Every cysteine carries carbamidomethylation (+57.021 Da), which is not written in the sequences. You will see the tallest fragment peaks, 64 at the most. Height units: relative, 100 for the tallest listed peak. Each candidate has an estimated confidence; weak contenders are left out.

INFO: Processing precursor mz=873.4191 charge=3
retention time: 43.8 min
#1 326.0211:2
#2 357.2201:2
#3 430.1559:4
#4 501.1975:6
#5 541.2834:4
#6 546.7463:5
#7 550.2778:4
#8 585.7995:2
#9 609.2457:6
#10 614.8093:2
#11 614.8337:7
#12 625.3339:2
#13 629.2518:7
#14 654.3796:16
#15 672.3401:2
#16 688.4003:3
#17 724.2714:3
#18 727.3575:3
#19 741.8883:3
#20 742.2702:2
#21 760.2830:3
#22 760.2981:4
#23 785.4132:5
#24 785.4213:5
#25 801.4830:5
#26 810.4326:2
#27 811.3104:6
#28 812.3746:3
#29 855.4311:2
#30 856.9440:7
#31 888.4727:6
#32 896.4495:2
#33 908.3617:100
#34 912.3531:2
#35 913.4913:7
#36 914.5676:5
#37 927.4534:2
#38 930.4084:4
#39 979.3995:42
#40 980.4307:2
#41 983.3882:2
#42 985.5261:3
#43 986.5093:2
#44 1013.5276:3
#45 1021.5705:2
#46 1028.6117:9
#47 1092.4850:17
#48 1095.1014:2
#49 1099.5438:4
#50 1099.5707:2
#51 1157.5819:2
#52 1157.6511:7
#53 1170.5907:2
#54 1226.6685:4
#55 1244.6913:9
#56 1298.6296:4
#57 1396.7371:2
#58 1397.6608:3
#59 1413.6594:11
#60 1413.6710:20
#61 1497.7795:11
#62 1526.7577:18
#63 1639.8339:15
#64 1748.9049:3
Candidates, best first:
1. LIEQGLMQADAGADILAPSDMMDGR | very high
PTMs: none; Chemical formula: C108H180N30O39S3; Explained intensity: 59%; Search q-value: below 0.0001; Source protein: Delta-aminolevulinic acid dehydratase (CCNA_01409, A0A0H3C809); Residues whose order the peaks leave open: L1-L6, A9-D10, G12-A13, M21-R25
Ion assignments: y5+ 609.2457 | y6+ 724.2714 | y7+ 811.3104 | y8+ 908.3617 | y9+ 979.3995 | y10+ 1092.4850 | y10++ 546.7463 | b6+ 654.3796 | b7+ 785.4213 | b8+ 913.4913 | b10+ 1099.5438 | b11+ 1170.5907 | b13+ 1298.6296 | b14+ 1413.6710 | b15+ 1526.7577 | b16+ 1639.8339 | b8-NH3+ 896.4495

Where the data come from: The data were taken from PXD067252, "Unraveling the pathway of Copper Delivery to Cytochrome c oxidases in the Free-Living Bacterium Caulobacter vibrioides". Sample organism: Caulobacter vibrioides NA1000. Sample conditions: strain: NA1000; material: whole cells. enzyme=trypsin. For these measurements the instrument was timsTOF Pro.